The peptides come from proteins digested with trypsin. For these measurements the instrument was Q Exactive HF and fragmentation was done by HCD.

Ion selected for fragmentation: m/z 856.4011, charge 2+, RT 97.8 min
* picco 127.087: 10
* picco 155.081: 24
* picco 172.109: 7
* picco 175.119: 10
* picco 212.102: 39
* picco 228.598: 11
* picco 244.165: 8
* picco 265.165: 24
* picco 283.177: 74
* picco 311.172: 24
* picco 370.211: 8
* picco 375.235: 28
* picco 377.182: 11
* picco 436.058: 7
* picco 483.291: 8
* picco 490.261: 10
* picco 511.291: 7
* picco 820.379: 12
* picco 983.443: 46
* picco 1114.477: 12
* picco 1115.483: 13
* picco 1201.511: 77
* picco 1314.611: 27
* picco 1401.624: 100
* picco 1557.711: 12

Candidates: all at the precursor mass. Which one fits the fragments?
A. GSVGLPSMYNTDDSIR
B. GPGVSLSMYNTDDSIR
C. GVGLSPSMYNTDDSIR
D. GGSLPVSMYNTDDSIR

Candidate B, GPGVSLSMYNTDDSIR. Series b and y, matched ions: 8 for A, 14 for B, 8 for C and 8 for D.

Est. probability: 0.99
Annotation: 127.087 (a2), 155.081 (b2), 175.119 (y1), 212.102 (b3), 283.177 (a4), 311.172 (b4), 375.235 (y3), 483.291 (a6), 490.261 (y4), 511.291 (b6), 820.379 (y7), 983.443 (y8), 1114.477 (y9), 1115.483 (y9 iso1), 1201.511 (y10), 1314.611 (y11), 1401.624 (y12), 1557.711 (y14)